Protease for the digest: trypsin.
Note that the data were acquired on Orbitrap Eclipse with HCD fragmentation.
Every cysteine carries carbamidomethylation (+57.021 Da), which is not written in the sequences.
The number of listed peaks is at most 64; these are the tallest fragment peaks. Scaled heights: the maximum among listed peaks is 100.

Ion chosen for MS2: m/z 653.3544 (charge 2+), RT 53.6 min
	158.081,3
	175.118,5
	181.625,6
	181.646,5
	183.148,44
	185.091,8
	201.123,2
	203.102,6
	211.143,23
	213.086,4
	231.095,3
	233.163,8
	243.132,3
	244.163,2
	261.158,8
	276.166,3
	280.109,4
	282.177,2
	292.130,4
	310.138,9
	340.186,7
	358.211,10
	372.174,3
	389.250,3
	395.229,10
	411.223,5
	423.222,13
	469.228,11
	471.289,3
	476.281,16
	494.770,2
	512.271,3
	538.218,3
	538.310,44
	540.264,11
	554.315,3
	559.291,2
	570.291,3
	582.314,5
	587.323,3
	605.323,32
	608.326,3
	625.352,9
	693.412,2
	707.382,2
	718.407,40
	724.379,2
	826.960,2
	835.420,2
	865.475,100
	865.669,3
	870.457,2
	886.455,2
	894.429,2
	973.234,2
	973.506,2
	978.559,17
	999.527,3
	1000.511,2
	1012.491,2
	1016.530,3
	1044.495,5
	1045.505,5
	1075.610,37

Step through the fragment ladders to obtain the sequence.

Converting the precursor at m/z 653.3544 (2+) to neutral mass gives 1304.694 Da.

Reading from the C-terminal end, the y series starts at water plus a proton (19.018):
y1 175.118: +156.100 = R
y2 276.166: +101.048 = T
y3 389.250: +113.084 = L/I
y4 476.281: +87.031 = S
y5 605.323: +129.042 = E
y6 718.407: +113.084 = L/I
y7 865.475: +147.068 = F
y8 978.559: +113.084 = L/I
y9 1075.610: +97.051 = P
From: last y ion; to: whole peptide (MH+); difference: 230.09 = possibly E + T, or M + V (order not shown)

Together the steps give [230.09]PLFLESLTR, with each open stretch written as its mass. Read L as L or I.

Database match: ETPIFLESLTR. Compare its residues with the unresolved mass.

ET weighs 230.090, for the gap of 230.09.
Its calculated mass is 1304.698 Da, and the precursor gives 1304.694.

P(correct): 99%
Identified fragments: y1 175.12, y2 276.17, y3 389.25, y4 476.28, y5 605.32, y6 718.41, y7 865.48, y8 978.56, y9 1075.61, y9^2 538.31, b2 231.10, b2-H2O 213.09, b3-H2O 310.14, b4-H2O 423.22, b5-H2O 570.29, a2 203.10, PI-CO internal 183.15, SL internal 201.12, PI internal 211.14, IF-CO internal 233.16, LE internal 243.13, IF internal 261.16, PIF internal 358.21